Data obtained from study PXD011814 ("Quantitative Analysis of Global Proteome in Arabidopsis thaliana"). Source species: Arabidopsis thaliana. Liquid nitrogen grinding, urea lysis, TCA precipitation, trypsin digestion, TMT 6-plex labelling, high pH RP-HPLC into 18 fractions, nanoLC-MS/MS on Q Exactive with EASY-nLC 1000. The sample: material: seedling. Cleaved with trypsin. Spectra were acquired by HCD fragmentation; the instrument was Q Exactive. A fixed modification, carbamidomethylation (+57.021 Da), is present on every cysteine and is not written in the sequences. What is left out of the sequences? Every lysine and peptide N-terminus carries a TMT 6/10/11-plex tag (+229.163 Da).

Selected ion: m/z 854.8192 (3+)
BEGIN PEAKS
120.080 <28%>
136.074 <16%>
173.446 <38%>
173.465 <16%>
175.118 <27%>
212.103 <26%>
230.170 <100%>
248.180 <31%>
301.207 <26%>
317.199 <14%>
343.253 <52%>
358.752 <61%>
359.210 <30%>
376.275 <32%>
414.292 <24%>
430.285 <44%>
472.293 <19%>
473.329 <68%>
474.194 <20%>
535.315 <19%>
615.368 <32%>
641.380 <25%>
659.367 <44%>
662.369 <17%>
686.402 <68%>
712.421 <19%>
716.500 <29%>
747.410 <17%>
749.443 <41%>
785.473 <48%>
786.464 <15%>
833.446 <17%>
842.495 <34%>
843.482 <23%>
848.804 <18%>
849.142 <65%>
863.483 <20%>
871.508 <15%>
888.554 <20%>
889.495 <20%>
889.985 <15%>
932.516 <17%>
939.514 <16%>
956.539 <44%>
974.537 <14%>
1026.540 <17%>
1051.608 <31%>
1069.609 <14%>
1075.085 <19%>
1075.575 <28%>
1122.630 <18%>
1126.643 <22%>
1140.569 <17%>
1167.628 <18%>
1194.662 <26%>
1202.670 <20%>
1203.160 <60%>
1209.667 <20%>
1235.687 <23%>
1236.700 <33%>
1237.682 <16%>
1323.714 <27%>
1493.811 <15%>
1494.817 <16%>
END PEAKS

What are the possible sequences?
ALSNAVGNLGLNSAYGDALKR
Confidence: very high

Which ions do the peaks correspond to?
230.170 intact tag, 473.329 a3, 686.402 b5, 849.142 p-NH3^3, 358.752 y4^2, 785.473 b6, 956.539 b8, 842.495 b7, 615.368 b4, 1051.608 y7, 716.500 y4, 1323.714 y10, 175.118 y1, 301.207 b1, 1194.662 b20^2, 414.292 b2, 1126.643 b10, 889.495 y15^2, 888.554 y6, 1209.667 y9, 1075.085 y19^2, 1122.630 y8, 848.804 p-H2O^3, 662.369 y10^2, 747.410 y12^2, 939.514 b8-NH3, 1494.817 b14-NH3, 136.074 Y immonium, 1493.811 y12, 871.508 y6-NH3, 974.537 y17^2, 1069.609 b9

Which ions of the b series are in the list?
b1, b2, b4, b5, b6, b7, b8, b9, b10 and b20.

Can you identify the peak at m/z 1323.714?
The peak at m/z 1323.714 is assigned to y10, which represents the last 10 residues (NSAYGDALKR), charge 1+.